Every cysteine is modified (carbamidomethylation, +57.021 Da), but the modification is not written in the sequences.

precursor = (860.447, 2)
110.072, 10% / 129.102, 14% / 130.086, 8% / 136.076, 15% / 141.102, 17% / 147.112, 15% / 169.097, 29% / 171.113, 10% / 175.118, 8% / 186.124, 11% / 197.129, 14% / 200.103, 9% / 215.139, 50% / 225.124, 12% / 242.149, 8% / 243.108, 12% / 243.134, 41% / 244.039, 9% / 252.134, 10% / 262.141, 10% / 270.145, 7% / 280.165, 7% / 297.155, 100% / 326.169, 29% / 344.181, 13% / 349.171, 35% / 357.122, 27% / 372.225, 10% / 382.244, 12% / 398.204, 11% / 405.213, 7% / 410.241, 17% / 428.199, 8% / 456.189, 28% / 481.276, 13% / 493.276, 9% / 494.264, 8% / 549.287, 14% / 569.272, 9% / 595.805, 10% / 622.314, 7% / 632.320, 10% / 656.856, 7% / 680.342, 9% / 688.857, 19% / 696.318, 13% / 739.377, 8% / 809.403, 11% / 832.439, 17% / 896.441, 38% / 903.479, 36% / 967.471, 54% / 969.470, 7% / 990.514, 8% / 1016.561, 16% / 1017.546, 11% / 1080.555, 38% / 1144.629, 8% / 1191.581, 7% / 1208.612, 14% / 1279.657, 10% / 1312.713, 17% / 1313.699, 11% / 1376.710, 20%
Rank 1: ELTPAQIASLM[+15.9949]SISDK [confident, 99%]
Mods: oxidation on M11 | Formula: C73H126N18O27S | Calculated mass: 1718.8761 Da | Matched intensity: 77% | Bond coverage: 13 of 15 | Measured neutral mass: 1718.879 Da | Order not shown by the fragments: E1-L2, S12-I13
Matched peaks:
147.112	y1
262.141	y2
349.171	y3
549.287	y5
696.318	y6
809.403	y7
896.441	y8
967.471	y9
1080.555	y10
1208.612	y11
1279.657	y12
1376.710	y13
688.857	y13++
739.377	y14++
243.134	b2
344.181	b3
129.102	y1-H2O
130.086	y1-NH3
632.320	y6-CH4SO
832.439	y8-CH4SO
903.479	y9-CH4SO
1016.561	y10-CH4SO
1191.581	y11-NH3
595.805	y11-H2O++
1312.713	y13-CH4SO
656.856	y13-CH4SO++
680.342	y13-NH3++
225.124	b2-H2O
326.169	b3-H2O
494.264	b5-H2O
622.314	b6-H2O
215.139	a2
141.102	internal PA-CO
169.097	internal PA
200.103	internal AQ
242.149	internal QI
252.134	internal TPA-H2O
270.145	internal TPA
297.155	internal PAQ
398.204	internal TPAQ
410.241	internal PAQI
481.276	internal PAQIA

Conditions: enzyme=trypsin. Measured on Q Exactive (HCD).